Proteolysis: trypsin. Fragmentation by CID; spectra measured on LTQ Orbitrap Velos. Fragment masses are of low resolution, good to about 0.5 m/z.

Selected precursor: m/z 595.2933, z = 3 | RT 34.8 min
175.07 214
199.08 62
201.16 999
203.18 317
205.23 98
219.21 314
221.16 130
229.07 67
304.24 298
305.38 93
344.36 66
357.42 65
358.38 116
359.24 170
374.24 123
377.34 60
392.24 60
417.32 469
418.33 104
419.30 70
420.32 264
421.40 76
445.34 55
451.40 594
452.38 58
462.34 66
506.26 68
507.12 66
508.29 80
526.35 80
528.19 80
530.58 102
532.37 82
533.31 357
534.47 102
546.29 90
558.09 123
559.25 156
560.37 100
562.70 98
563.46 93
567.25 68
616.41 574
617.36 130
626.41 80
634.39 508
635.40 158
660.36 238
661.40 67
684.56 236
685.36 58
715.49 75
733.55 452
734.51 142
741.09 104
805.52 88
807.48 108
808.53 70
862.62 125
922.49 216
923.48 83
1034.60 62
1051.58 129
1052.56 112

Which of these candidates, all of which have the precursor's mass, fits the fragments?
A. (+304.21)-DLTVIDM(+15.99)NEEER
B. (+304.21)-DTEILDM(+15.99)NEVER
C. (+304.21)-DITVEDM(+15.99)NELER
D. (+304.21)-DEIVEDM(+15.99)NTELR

Answer: C ((+304.21)-DITVEDM(+15.99)NELER). Matching b and y ions: 10 for A, 4 for B, 15 for C and 3 for D.

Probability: 99%
Fragment assignments: 175.07 [y1]; 304.24 [y2]; 392.24 [a1]; 417.32 [y3]; 418.33 [y3 isotope]; 420.32 [b1]; 421.40 [b1 isotope]; 526.35 [y8(2+)]; 533.31 [b2]; 534.47 [b2 isotope]; 546.29 [y4]; 562.70 [b7(2+)]; 616.41 [b3-H2O]; 617.36 [b3-H2O isotope]; 626.41 [y10(2+)]; 634.39 [b3]; 635.40 [b3 isotope]; 660.36 [y5]; 661.40 [y5 isotope]; 684.56 [b9(2+)]; 715.49 [b4-H2O]; 733.55 [b4]; 734.51 [b4 isotope]; 741.09 [b10(2+)]; 805.52 [b11(2+)]; 807.48 [y6]; 808.53 [y6 isotope]; 862.62 [b5]; 922.49 [y7]; 923.48 [y7 isotope]; 1051.58 [y8]